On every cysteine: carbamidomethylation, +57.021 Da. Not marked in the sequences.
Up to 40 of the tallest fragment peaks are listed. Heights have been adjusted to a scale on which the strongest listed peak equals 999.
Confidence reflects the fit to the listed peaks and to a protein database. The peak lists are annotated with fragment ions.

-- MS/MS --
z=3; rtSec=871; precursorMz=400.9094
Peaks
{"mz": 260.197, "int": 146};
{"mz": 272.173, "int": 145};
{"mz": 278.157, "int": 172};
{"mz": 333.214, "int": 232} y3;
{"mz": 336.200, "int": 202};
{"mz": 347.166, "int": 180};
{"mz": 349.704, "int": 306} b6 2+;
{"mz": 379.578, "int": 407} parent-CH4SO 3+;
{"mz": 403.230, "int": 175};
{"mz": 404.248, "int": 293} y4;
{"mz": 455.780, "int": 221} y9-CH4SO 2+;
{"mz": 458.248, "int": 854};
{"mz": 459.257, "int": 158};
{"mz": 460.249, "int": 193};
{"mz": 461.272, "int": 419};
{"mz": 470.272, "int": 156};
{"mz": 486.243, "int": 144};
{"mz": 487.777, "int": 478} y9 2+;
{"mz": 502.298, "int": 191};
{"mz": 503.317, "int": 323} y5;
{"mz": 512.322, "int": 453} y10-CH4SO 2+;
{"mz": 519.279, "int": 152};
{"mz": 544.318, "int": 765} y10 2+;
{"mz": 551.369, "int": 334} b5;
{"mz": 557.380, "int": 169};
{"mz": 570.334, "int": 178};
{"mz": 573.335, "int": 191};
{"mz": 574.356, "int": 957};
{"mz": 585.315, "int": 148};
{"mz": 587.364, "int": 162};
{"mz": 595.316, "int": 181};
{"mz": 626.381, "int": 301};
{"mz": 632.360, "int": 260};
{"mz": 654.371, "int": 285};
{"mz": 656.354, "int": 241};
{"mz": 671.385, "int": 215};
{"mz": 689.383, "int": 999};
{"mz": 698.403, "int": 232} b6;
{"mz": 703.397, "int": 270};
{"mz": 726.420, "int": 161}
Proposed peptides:
* LLRPAM[+15.9949]VAVSK	very strong
Mods: oxidation on M6; Calculated monoisotopic mass: 1199.7060 Da; Matched intensity: 34%; Backbone bonds with an ion: 6 of 10; Order not shown by the fragments: R3-A5, V9-K11

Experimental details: Digestion of the proteins employed trypsin. Instrument: Orbitrap Exploris 480 (fragmentation by HCD).